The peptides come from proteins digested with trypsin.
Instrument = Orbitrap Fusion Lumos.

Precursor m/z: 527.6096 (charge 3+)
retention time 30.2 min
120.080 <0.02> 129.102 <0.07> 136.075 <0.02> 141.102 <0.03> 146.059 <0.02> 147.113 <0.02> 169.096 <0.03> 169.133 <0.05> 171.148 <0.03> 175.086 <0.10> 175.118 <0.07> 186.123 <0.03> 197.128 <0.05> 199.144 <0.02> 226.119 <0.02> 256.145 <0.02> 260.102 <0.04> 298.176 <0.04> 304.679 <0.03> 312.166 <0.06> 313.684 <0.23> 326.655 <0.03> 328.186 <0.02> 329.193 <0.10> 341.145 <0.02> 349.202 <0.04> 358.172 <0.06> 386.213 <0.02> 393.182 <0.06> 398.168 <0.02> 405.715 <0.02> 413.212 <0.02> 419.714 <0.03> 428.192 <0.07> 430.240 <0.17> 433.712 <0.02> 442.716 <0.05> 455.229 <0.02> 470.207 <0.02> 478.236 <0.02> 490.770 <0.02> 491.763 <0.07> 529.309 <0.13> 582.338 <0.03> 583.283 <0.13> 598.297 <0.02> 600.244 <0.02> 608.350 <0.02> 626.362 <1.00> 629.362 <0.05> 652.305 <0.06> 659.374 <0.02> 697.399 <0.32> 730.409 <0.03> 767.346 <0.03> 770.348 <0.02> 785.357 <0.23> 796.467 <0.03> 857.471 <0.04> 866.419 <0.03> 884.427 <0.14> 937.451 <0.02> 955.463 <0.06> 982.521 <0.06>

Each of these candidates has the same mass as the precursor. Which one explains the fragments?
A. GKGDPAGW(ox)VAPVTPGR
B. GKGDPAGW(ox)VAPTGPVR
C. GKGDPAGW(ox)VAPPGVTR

Option A. The number of matched b and y ions is 19 for A, 17 for B and 17 for C.

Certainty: probable
Marked peaks: 175.12 y1, 329.19 y3, 430.24 y4, 529.31 y5, 626.36 y6, 313.68 y6++, 697.40 y7, 349.20 y7++, 796.47 y8, 186.12 b2, 358.17 b4, 455.23 b5, 583.28 b7, 785.36 b8, 393.18 b8++, 884.43 b9, 442.72 b9++, 955.46 b10, 478.24 b10++, 312.17 y3-NH3, 413.21 y4-NH3, 608.35 y6-H2O, 304.68 y6-H2O++, 490.77 y9-H2O++, 169.10 b2-NH3, 226.12 b3-NH3, 341.15 b4-NH3, 767.35 b8-H2O, 866.42 b9-H2O, 433.71 b9-H2O++, 937.45 b10-H2O, 169.13 int. PV-CO, 197.13 int. PV, 260.10 int. GW(ox), 298.18 int. PVT, 428.19 int. PAGW(ox), 598.30 int. PAGW(ox)VA